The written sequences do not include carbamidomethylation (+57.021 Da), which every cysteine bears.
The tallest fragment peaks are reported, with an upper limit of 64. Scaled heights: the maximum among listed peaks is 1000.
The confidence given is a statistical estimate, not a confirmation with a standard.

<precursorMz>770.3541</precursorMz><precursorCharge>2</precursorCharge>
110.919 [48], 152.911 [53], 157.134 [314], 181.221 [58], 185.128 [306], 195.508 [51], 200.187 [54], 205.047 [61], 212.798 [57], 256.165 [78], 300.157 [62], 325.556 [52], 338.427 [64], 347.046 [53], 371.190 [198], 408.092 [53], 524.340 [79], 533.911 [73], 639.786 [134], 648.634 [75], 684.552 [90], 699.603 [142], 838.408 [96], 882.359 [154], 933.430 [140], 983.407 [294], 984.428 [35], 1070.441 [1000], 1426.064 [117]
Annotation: {"882.36": "y8", "983.41": "y9", "1070.44": "y10", "185.13": "b2", "256.17": "b3", "371.19": "b4", "157.13": "a2"}
Peptide candidates: {"ALADVSTSSSEESEK": "90%"}
Modifications: none
Elemental formula: C61H102N16O30
Theoretical neutral mass: 1538.6948 Da
Error: -0.7 ppm
Intensity explained: 59%
Cleavages seen: 6 of 14
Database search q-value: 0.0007
Protein match: inositol-phosphate phosphatase (Dmel\CG9389, Q9VP62)
Residues: 145-159
Measured neutral mass: 1538.694 Da
Order not shown by the fragments: A1-L2, S8-K15

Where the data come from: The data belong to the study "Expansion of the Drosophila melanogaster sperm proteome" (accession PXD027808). Sample species: Drosophila melanogaster. The sample: strain: w1118; material: sperm from seminal vesicles; time: 7 days old; medium: cornmeal medium. Cleavage enzyme: trypsin. Instrument used: Q Exactive.